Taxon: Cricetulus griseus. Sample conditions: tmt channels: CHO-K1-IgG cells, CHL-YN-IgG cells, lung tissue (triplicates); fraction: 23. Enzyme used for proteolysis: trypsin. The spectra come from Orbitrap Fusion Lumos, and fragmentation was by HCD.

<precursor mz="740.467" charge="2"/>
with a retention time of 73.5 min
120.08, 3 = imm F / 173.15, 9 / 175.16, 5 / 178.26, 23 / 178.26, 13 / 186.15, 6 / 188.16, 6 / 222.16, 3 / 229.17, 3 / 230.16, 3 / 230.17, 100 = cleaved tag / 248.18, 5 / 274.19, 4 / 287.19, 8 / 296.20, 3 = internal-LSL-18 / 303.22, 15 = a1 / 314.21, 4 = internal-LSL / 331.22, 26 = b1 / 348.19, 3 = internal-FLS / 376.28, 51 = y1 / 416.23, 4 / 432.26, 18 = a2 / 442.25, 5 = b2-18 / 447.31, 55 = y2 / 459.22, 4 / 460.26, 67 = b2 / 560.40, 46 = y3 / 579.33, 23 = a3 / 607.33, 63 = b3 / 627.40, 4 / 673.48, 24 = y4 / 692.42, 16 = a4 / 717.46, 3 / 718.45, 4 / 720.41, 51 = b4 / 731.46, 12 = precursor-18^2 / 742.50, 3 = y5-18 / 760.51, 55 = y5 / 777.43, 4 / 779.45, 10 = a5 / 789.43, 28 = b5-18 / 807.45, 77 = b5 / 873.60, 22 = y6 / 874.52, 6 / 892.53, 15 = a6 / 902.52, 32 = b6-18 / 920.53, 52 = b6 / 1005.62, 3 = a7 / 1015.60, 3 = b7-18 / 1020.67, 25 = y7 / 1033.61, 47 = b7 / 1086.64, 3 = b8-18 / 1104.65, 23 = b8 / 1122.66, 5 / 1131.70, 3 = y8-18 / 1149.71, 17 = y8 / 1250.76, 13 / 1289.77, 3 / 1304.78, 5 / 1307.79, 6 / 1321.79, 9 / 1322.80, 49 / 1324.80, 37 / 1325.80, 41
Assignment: [TMT6plex]-TEFLSLLAK[TMT6plex] (prob. 0.99)
Elemental formula: C64[13C]8H120N12[15N]2O18
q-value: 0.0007
Precursor neutral mass: 1478.919 Da